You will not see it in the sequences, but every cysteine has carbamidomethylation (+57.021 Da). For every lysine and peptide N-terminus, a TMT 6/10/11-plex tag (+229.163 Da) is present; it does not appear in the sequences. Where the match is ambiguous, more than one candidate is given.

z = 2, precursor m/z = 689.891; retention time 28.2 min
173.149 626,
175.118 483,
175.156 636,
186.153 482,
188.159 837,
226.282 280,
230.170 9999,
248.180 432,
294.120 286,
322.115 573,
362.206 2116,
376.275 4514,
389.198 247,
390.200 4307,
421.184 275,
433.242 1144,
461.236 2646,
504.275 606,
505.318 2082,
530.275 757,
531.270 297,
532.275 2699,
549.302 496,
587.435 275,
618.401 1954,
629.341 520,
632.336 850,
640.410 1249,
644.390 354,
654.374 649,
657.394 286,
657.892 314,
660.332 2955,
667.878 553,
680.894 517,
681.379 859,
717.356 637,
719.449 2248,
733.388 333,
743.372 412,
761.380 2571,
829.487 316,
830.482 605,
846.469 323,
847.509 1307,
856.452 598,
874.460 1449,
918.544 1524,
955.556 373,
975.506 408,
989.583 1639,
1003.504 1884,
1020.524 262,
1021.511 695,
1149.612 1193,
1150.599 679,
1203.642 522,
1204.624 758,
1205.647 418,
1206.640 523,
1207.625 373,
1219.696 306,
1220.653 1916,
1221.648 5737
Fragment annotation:
376.275	y(1)
505.318	y(2)
618.401	y(3)
719.449	y(4)
847.509	y(5)
918.544	y(6)
989.583	y(7)
390.200	b(1)
461.236	b(2)
532.275	b(3)
660.332	b(4)
761.380	b(5)
874.460	b(6)
1003.504	b(7)
830.482	y(5)-NH3
743.372	b(5)-H2O
856.452	b(6)-H2O
362.206	a(1)
433.242	a(2)
504.275	a(3)
632.336	a(4)
733.388	a(5)
846.469	a(6)
975.506	a(7)
681.379	parent-NH3²⁺
230.170	whole tag
Peptide call: CAAQTLEK [0.99]
Modified residues: only the fixed ones
Calculated monoisotopic mass: 1377.7692 Da
Bonds covered: 7 of 7
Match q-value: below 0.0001
Order not shown by the fragments: none

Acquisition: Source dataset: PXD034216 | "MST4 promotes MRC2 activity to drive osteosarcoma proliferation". Source organism: Homo sapiens. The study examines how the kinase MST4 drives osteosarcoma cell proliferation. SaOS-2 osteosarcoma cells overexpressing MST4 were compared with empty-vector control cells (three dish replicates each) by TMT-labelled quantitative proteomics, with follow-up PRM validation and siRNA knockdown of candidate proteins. Sample conditions: strain: SaOS-2; material: osteosarcoma cells; tmt mix: MST4 overexpression and empty vector control, three replicates each. Protease: trypsin. Instrument = Orbitrap Fusion; fragmentation = HCD.